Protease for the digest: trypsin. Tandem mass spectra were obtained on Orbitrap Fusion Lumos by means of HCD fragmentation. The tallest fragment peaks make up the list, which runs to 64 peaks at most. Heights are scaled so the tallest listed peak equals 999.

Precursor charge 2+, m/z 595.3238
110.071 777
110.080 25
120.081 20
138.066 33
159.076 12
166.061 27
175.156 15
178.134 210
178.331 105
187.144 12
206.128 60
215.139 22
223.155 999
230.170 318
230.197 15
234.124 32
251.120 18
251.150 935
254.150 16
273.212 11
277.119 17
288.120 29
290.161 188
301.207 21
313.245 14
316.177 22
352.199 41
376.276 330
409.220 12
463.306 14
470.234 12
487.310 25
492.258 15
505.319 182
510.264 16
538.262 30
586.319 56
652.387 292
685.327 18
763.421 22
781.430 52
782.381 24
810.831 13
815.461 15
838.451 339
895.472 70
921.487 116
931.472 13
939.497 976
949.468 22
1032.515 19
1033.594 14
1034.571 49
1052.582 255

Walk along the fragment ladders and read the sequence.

Precursor: m/z 595.3238; charge: 2+; neutral mass: 1188.633 Da.

Series: y; read from: C-terminus; start: water plus a proton (19.018):
y1 376.276: +357.258 = K(+229.16)
y2 505.319: +129.043 = E
y3 652.387: +147.068 = F
y4 781.430: +129.043 = E
y5 838.451: +57.021 = G
y6 939.497: +101.046 = T
y7 1052.582: +113.085 = L/I
Last y ion to whole peptide (MH+): 137.06 = H

We read the b series from the N-terminus, starting from a proton (1.007):
b2 251.150: +250.143 = a gap that could be H + L/I
b3 352.199: +101.049 = T
b4 409.220: +57.021 = G
b5 538.262: +129.042 = E
b6 685.327: +147.065 = F
Whole peptide (MH+, less water) minus the last b ion: 486.30 = a gap that could be E + K(+229.16)

The peptide that matches is HLTGEFEK(tmt), with a calculated mass of 1188.634 Da. The steps do not tell L from I, so the letters chosen there are not shown by the ladders.

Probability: 99%
What each peak is: 110.07 [imm H] | 120.08 [imm F] | 159.08 [int(TG)] | 187.14 [int(LT-CO)] | 215.14 [int(LT)] | 223.16 [a2] | 230.17 [tag ion] | 251.15 [b2] | 277.12 [int(EF)] | 288.12 [int(TGE)] | 352.20 [b3] | 376.28 [y1] | 409.22 [b4] | 487.31 [y2-H2O] | 505.32 [y2] | 510.26 [a5] | 538.26 [b5] | 586.32 [prec-H2O^2+] | 652.39 [y3] | 685.33 [b6] | 763.42 [y4-H2O] | 781.43 [y4] | 838.45 [y5] | 921.49 [y6-H2O] | 939.50 [y6] | 1034.57 [y7-H2O] | 1052.58 [y7]